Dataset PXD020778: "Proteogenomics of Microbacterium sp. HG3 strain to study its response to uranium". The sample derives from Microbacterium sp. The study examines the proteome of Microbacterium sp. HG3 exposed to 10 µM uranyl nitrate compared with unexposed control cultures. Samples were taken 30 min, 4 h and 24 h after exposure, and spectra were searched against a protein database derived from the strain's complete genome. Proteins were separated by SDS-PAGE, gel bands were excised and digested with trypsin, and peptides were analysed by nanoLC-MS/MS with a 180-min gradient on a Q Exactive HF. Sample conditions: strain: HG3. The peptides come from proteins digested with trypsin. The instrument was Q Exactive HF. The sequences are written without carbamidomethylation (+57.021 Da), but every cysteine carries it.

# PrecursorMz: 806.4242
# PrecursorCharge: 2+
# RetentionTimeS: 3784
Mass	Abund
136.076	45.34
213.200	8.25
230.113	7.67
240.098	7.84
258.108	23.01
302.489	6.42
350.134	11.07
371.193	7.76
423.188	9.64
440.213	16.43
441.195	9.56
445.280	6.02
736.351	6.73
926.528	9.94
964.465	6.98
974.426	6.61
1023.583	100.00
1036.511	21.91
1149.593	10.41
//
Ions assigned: y10 1023.583; b2 258.108; b4-H2O 440.213; y9 926.528; b4-NH3 441.195; b2-H2O 240.098; b3 371.193; a2 230.113; y4 445.280
Best candidate: QELSMPPAIEAAQVK
Certainty: 0.90
Other possibilities: n/a
Chemical formula: C70H118N18O23S
Mass error: +0.0 ppm
Intensity explained: 59%
Backbone bonds with an ion: 5 of 14
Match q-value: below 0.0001
Precursor neutral mass: 1610.834 Da